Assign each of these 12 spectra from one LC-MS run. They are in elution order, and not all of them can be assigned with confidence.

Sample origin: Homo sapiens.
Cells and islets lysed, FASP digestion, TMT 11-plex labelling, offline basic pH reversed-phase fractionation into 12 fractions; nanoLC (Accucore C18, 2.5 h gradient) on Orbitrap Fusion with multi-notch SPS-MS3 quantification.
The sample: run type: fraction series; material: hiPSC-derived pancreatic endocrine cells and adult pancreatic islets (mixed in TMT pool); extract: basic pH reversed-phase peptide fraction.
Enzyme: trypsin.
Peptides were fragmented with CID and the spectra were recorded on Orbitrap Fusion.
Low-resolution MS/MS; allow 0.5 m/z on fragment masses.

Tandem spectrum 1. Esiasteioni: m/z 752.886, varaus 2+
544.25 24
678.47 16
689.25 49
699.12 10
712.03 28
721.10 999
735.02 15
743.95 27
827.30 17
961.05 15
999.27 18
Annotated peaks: 544.25 [b3 +[+229.1629]-SIN], 827.30 [b6 +PGE], 743.95 [precursor-H2O^2]
ID: [+229.1629]-SINPGETAPSM[+15.9949]R - 90%
Monoisotopic mass: 1503.7554 Da | Bonds covered: 2 of 11 | Order taken from the database: S1-N3, P4-E6, T7-R12

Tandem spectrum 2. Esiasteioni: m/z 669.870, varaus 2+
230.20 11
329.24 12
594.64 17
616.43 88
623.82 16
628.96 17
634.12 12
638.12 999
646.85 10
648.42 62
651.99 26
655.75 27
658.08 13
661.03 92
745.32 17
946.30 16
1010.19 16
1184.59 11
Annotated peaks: 329.24 [b1 +[+229.1629]-V], 616.43 [b4 +SAE], 745.32 [b5 +E], 661.03 [precursor-H2O^2]
ID: [+229.1629]-VSAEEAM[+15.9949]K[+229.1629] - 75%; or [+229.1629]-VQHELEAQR - 5%

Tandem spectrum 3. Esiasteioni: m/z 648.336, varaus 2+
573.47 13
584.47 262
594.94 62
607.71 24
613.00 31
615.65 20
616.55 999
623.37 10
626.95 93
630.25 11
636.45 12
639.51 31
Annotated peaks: 639.51 [precursor-H2O^2]
ID: [+229.1629]-M[+15.9949]ENLM[+15.9949]QIR - 60%

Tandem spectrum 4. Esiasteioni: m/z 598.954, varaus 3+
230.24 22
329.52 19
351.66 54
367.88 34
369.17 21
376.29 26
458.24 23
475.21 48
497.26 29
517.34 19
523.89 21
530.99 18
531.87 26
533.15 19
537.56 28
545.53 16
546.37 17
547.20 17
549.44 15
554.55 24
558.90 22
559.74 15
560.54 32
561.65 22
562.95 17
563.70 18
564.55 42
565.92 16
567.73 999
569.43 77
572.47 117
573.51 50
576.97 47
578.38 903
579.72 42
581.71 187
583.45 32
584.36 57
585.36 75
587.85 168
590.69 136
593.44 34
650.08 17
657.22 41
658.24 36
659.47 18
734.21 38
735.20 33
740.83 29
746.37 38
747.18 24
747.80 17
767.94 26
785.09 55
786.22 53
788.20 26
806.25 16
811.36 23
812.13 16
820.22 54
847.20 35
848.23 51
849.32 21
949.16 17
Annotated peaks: 369.17 [y3 +GHR], 657.22 [y5 +C[+57.0215]Q], 785.09 [y6 +Q], 458.24 [b2 +[+229.1629]-EV], 734.21 [b4 +EM[+15.9949]], 847.20 [b5 +L]
ID: [+229.1629]-EVEM[+15.9949]LYQC[+57.0215]QGHR - 90%
Monoisotopic mass: 1793.8392 Da | Bonds covered: 6 of 11 | Order taken from the database: E1-V2, E3-M4, C8-Q9, G10-R12

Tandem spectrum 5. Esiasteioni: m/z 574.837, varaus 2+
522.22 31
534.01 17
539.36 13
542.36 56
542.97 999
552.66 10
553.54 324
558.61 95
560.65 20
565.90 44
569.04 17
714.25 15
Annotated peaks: 558.61 [b4], 565.90 [precursor-H2O^2]
ID: [+229.1629]-TGGIVM[+15.9949]LGR - 60%

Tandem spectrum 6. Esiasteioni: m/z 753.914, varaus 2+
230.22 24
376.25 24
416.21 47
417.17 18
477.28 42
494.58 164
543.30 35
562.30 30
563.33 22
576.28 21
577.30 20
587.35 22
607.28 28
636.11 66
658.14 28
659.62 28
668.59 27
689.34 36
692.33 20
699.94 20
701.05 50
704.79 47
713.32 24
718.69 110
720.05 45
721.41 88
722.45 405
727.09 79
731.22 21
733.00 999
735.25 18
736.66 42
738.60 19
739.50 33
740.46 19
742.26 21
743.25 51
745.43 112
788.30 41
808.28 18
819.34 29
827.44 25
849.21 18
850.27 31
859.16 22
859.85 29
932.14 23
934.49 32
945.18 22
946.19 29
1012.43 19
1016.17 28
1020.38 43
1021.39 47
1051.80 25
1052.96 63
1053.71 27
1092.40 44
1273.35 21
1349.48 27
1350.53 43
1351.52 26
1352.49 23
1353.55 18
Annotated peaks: 376.25 [y1 +K[+229.1629]], 562.30 [y2 +W], 416.21 [b2 +[+229.1629]-AD], 417.17 [b2 isotope]
ID: [+229.1629]-ADLESAEWK[+229.1629] - 90%
Monoisotopic mass: 1505.8132 Da | Bonds covered: 3 of 8 | Order taken from the database: A1-D2, L3-E7

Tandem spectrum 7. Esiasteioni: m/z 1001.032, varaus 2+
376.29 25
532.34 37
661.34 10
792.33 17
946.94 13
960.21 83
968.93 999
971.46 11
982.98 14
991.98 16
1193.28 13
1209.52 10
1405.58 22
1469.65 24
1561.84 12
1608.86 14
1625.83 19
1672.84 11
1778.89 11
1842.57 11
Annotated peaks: 376.29 [y1 +K[+229.1629]], 532.34 [y3 +GV], 661.34 [y4 +E], 792.33 [y5 +M], 1672.84 [y13], 1209.52 [b9], 1469.65 [b11 +ME], 1625.83 [b13 +GV]
ID: [+229.1629]-VM[+15.9949]NTGSQFVMEGVK[+229.1629] - 85%
Monoisotopic mass: 2000.0477 Da | Bonds covered: 5 of 13 | Order taken from the database: M2-V9, G12-V13

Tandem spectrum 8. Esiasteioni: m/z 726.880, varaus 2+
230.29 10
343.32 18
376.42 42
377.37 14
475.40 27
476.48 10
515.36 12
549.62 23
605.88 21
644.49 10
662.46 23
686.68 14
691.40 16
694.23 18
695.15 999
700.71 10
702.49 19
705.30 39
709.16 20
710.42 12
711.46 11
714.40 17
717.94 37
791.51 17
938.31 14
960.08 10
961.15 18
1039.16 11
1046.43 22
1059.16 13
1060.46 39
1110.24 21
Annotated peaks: 662.46 [b4], 717.94 [precursor-H2O^2]
ID: [+229.1629]-IATFPGM[+15.9949]WER - 90%
Monoisotopic mass: 1451.7434 Da | Bonds covered: 1 of 9 | Order taken from the database: I1-F4, P5-R10

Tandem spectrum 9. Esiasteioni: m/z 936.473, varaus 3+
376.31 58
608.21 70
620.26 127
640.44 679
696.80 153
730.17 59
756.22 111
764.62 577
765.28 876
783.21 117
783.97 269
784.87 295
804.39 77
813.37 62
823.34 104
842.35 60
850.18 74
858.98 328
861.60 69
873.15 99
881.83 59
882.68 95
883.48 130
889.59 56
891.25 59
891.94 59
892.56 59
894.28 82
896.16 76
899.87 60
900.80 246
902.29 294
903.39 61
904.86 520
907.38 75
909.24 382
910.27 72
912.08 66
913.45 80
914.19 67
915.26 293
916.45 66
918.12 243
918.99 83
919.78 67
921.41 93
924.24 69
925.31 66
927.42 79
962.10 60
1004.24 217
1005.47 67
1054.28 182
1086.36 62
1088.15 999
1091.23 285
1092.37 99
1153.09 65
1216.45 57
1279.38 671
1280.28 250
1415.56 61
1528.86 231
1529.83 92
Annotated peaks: 1054.28 [y7], 1279.38 [y10 +PGA], 640.44 [y10^2], 696.80 [y11^2 +L], 858.98 [y14^2 +PLN], 902.29 [y15^2 +S], 620.26 [b4], 891.25 [b7 +PSS], 1004.24 [b8 +L], 1091.23 [b9 +S], 1415.56 [b12 +PLN], 1528.86 [b13 +L], 765.28 [b13^2], 813.37 [b14^2 +P], 1216.45 [b22^2], 873.15 [b7-H2O], 756.22 [b13-H2O^2 or b13-NH3^2], 1092.37 [b9 isotope], 1280.28 [y10 isotope], 1529.83 [b13 isotope]
ID: [+229.1629]-SSDTPSSLSPLNLPGAGSEM[+15.9949]EEK[+229.1629] - 90%
Monoisotopic mass: 2806.3948 Da | Bonds covered: 9 of 22 | Order taken from the database: S1-T4, P5-S7, P10-N12, G15-A16, G17-E22

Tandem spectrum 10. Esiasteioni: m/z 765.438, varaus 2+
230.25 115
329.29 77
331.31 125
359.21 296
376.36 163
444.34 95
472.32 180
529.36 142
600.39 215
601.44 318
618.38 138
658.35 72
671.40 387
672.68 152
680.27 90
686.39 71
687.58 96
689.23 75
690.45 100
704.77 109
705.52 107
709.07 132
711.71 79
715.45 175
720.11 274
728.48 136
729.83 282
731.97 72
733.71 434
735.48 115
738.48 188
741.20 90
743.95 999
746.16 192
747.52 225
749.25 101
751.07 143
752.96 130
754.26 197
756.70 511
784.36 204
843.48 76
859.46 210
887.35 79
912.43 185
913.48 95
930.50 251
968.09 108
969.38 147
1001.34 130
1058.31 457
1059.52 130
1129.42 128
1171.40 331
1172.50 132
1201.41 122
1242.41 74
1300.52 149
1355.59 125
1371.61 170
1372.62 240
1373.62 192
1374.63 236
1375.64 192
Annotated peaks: 618.38 [y5], 746.16 [y6 +Q], 859.46 [y7 +L], 930.50 [y8 +A], 1001.34 [y9 +A], 1058.31 [y10 +G], 1171.40 [y11 +L], 359.21 [b1 +[+229.1629]-E], 472.32 [b2 +L], 529.36 [b3 +G], 600.39 [b4 +A], 671.40 [b5 +A], 784.36 [b6 +L], 912.43 [b7 +Q], 969.38 [b8 +G], 1129.42 [b9 +C[+57.0215]], 1242.41 [b10 +L], 1355.59 [b11 +L], 331.31 [a1], 444.34 [a2], 756.70 [precursor-H2O^2], 913.48 [b7 isotope], 1172.50 [y11 isotope]
ID: [+229.1629]-ELGAALQGC[+57.0215]LLR - 99%
Monoisotopic mass: 1528.8598 Da | Bonds covered: 11 of 11 | Order taken from the database: none

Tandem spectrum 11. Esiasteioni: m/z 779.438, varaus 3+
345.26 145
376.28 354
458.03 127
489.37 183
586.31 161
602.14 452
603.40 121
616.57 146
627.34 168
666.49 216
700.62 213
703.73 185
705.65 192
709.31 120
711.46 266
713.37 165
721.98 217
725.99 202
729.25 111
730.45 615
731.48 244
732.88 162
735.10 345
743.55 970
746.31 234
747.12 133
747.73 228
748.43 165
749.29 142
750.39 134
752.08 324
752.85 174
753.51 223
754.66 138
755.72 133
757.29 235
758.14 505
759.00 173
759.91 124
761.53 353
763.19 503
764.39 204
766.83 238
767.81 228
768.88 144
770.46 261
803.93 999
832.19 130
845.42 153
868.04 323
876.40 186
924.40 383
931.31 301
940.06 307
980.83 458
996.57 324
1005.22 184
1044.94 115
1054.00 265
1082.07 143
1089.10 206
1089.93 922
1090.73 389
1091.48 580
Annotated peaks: 376.28 [y1 +K[+229.1629]], 489.37 [y2 +I], 730.45 [y4 +QL], 845.42 [y5 +D], 666.49 [y7^2 +EK[+229.1629]], 940.06 [y12^2], 996.57 [y13^2 +I], 345.26 [b1 +[+229.1629]-D], 876.40 [b6], 746.31 [b9^2 +EEK[+229.1629]], 803.93 [b10^2 +D], 868.04 [b11^2 +Q], 924.40 [b12^2 +L], 980.83 [b13^2 +I], 729.25 [b5-H2O], 602.14 [y6^2 or y3], 731.48 [y4 isotope]
ID: [+229.1629]-DISAMEEEK[+229.1629]DQLIK[+229.1629] - 99%
Monoisotopic mass: 2335.2913 Da | Bonds covered: 9 of 13 | Order taken from the database: S3-E6, E8-K9

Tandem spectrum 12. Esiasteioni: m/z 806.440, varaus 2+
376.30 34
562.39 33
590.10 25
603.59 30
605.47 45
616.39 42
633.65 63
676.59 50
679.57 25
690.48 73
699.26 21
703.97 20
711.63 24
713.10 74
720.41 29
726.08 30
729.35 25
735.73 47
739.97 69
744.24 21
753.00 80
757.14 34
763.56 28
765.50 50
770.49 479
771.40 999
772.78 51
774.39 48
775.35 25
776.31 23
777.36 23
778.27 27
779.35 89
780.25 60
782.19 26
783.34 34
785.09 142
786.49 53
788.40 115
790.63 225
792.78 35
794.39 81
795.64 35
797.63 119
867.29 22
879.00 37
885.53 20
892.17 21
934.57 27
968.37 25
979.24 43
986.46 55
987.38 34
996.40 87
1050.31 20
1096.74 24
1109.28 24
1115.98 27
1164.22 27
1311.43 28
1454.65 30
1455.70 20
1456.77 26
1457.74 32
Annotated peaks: 562.39 [b3 +[+229.1629]-AFN], 720.41 [b5 +AS], 867.29 [b6 +F], 996.40 [b7 +E], 605.47 [a4], 797.63 [precursor-H2O^2]
ID: [+229.1629]-AFNASFELSQLR - 90%
Monoisotopic mass: 1610.8619 Da | Bonds covered: 4 of 11 | Order taken from the database: A1-N3, A4-S5, L8-R12